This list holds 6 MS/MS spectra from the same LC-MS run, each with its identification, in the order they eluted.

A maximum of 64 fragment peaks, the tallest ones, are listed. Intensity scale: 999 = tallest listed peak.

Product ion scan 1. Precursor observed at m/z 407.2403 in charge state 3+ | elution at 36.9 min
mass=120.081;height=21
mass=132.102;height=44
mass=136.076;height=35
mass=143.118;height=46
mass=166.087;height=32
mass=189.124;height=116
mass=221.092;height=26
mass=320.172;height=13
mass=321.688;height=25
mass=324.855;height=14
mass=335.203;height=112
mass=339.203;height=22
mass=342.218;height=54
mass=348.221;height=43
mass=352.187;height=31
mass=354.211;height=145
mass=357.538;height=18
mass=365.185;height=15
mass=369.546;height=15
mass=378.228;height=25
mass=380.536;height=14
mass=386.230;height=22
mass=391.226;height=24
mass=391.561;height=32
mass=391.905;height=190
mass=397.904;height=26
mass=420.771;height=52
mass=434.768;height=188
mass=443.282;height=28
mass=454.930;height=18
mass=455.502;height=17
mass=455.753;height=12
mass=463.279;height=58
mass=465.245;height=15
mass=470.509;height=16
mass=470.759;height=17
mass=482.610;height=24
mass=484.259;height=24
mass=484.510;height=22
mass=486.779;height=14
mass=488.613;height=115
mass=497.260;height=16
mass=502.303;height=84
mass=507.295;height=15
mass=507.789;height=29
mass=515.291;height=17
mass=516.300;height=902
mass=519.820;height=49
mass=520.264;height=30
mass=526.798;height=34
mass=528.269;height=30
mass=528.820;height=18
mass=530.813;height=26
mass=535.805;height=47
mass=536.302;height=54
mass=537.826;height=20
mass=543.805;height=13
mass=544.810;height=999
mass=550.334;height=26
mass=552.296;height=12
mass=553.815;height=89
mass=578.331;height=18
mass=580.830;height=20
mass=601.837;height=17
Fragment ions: [(544.810, "b9(2+)"), (516.300, "b8(2+)"), (434.768, "b7(2+)"), (189.124, "y2"), (536.302, "b9-NH3(2+)"), (535.805, "b9-H2O(2+)"), (132.102, "y1"), (136.076, "immonium Y"), (352.187, "y3"), (507.789, "b8-NH3(2+)"), (221.092, "internal-YG"), (378.228, "b6(2+)"), (507.295, "b8-H2O(2+)")]
Best candidate: RRWKAGLYGL [good]
Share of listed intensity explained: 58%; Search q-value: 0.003

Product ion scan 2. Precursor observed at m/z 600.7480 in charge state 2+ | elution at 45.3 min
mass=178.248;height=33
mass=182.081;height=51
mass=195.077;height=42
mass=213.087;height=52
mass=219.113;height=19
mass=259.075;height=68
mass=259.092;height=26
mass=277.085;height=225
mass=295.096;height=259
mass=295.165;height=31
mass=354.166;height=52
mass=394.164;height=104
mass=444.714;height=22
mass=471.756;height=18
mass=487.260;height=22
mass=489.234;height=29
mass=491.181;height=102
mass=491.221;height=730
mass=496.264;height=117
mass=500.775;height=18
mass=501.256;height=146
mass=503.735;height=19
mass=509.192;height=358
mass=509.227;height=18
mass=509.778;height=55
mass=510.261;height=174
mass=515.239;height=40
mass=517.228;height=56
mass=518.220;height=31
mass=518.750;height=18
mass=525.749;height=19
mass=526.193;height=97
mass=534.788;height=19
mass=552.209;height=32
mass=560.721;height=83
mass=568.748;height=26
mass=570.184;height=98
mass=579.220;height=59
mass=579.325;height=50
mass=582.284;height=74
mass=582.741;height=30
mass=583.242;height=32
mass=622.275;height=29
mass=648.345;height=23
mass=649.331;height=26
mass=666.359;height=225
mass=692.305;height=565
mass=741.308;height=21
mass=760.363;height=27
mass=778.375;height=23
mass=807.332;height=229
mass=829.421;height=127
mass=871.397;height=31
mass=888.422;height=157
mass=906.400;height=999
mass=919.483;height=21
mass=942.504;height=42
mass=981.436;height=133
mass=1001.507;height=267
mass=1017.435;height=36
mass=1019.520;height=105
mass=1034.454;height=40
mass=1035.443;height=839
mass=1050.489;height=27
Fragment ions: [(906.400, "b7"), (1035.443, "b8"), (692.305, "b5"), (509.192, "y4"), (295.096, "y2"), (807.332, "b6"), (277.085, "y2-H2O"), (394.164, "y3"), (491.181, "y4-H2O"), (579.220, "b4"), (1017.435, "b8-H2O"), (518.220, "b8(2+)"), (622.275, "y5"), (568.748, "p-CH4SO(2+)")]
Best candidate: HYDYIDVEM(+15.99) [firm]
Share of listed intensity explained: 51%; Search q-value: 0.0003

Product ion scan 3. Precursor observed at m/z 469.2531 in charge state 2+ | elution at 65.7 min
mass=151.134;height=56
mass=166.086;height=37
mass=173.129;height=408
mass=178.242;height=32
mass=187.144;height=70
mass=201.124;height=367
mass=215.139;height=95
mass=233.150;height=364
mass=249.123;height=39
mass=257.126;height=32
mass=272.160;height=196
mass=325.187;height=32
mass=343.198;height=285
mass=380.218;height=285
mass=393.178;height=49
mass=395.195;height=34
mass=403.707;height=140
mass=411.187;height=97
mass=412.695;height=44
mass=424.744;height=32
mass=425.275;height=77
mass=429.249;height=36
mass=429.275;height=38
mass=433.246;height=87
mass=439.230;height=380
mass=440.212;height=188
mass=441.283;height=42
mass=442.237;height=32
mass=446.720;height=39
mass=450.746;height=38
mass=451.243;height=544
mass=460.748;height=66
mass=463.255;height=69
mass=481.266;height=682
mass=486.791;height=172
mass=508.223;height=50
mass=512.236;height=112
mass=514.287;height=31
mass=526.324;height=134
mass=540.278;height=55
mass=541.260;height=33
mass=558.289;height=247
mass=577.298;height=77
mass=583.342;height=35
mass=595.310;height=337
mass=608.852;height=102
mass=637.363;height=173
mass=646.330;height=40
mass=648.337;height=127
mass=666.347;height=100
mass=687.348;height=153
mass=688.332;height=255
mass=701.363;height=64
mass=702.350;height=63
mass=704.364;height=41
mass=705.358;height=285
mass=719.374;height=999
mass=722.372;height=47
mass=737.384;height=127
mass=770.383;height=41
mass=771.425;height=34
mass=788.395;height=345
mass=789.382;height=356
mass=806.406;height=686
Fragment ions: [(719.374, "y7-H2O"), (806.406, "b8"), (481.266, "y4"), (173.129, "a2"), (439.230, "b5-H2O"), (201.124, "b2"), (233.150, "y2"), (789.382, "b8-NH3"), (788.395, "b8-H2O"), (595.310, "y5"), (343.198, "b4"), (705.358, "b7"), (380.218, "y3"), (688.332, "b7-NH3"), (558.289, "b6"), (272.160, "b3"), (440.212, "b5-NH3"), (687.348, "b7-H2O"), (648.337, "y6-H2O"), (737.384, "y7"), (666.347, "y6"), (215.139, "y2-H2O"), (577.298, "y5-H2O"), (463.255, "y4-H2O"), (540.278, "b6-H2O"), (249.123, "internal-TF"), (541.260, "b6-NH3"), (257.126, "internal-AAN"), (325.187, "b4-H2O")]
Best candidate: SLAANTFTI [firm]
Share of listed intensity explained: 74%; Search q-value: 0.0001

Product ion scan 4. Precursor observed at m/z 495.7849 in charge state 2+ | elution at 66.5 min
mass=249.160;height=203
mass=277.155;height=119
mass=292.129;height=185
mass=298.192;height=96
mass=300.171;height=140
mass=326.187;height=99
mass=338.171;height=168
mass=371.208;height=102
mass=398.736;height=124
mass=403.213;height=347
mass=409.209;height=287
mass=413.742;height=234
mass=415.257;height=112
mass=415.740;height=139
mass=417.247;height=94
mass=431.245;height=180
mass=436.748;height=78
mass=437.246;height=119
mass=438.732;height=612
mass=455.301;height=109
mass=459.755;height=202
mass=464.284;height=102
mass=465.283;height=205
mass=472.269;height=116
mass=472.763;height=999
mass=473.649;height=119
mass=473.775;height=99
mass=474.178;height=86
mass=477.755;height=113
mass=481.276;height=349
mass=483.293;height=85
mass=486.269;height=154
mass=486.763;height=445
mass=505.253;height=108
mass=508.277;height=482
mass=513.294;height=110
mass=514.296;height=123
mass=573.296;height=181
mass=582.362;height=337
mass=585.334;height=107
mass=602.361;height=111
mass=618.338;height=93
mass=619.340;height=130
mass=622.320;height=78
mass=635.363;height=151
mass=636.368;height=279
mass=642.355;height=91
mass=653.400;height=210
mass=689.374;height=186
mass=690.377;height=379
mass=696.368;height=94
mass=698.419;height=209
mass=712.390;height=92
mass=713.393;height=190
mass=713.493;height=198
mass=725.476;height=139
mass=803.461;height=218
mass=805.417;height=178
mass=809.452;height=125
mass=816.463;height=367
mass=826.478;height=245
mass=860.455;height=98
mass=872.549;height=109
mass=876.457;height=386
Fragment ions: [(508.277, "y5"), (816.463, "b9"), (582.362, "b7"), (409.209, "y4"), (653.400, "b8"), (465.283, "b6-H2O"), (338.171, "y3"), (455.301, "a6"), (483.293, "b6")]
Best candidate: LLGAGAVAYGV [good]
Share of listed intensity explained: 18%; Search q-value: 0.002

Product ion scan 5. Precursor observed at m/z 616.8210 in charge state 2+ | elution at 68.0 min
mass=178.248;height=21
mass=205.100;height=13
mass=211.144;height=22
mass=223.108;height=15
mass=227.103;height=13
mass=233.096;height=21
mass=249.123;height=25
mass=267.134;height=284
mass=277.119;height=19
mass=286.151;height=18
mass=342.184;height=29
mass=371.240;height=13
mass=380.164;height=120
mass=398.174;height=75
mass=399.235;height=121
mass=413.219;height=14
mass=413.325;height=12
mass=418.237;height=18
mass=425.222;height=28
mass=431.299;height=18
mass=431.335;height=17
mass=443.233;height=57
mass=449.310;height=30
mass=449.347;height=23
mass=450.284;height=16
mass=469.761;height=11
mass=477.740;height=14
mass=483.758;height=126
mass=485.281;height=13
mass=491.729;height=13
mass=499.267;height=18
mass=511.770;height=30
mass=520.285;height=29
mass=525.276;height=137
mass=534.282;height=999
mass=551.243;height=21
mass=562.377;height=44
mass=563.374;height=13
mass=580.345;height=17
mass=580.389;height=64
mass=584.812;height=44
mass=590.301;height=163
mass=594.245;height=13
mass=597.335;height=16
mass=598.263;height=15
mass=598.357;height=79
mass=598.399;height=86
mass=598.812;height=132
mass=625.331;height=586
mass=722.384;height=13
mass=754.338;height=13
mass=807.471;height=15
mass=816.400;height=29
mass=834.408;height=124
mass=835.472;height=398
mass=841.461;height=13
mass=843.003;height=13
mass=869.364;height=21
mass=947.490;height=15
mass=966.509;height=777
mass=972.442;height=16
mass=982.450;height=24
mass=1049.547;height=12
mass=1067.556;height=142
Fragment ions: [(534.282, "b9(2+)"), (966.509, "b8"), (625.331, "b5"), (835.472, "b7"), (267.134, "y2"), (590.301, "y5-H2O"), (1067.556, "b9"), (525.276, "b9-H2O(2+)"), (483.758, "b8(2+)"), (834.408, "y7"), (399.235, "b3"), (380.164, "y3-H2O"), (398.174, "y3"), (443.233, "internal-PLMT"), (816.400, "y7-H2O"), (342.184, "internal-PLM"), (249.123, "y2-H2O"), (211.144, "internal-LP"), (233.096, "internal-MT"), (286.151, "b2"), (418.237, "b7(2+)"), (597.335, "a5"), (947.490, "y8"), (807.471, "a7"), (371.240, "a3"), (227.103, "internal-PE"), (205.100, "internal-MT-CO"), (722.384, "b6"), (1049.547, "b9-H2O")]
Best candidate: RELPEPLMTF [firm]
Share of listed intensity explained: 82%; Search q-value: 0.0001

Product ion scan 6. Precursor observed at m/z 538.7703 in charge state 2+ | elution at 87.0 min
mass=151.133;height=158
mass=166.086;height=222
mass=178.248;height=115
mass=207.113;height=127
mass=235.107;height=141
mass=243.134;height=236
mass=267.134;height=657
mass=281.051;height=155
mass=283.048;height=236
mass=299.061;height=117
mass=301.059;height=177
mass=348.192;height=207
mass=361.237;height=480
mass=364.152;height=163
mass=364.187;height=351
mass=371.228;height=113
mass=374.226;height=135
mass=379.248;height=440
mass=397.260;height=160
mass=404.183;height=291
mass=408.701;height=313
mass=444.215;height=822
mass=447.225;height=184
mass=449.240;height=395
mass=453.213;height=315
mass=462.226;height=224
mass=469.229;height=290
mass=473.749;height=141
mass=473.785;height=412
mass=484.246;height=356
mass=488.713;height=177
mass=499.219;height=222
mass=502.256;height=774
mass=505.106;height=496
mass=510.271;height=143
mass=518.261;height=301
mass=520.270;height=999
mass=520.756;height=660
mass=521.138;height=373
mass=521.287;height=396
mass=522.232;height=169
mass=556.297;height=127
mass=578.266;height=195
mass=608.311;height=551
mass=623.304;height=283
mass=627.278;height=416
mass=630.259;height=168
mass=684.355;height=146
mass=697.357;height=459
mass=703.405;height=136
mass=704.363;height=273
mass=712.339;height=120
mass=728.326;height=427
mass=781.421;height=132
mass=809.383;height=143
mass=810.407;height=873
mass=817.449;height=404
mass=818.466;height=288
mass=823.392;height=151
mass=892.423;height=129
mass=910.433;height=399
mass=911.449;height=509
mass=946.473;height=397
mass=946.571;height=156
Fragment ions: [(810.407, "b7"), (267.134, "y2"), (608.311, "y5"), (911.449, "b8"), (469.229, "b4"), (243.134, "b2"), (166.086, "y1")]
Best candidate: ELPEPLMTF [firm]
Share of listed intensity explained: 17%; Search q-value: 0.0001

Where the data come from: The sample was prepared from Homo sapiens. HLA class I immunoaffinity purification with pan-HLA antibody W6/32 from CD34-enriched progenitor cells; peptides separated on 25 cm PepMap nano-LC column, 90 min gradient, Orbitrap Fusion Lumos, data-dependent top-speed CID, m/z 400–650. Keep in mind that nobody digested this sample with a protease before measuring it. The technique used to fragment the peptides was CID.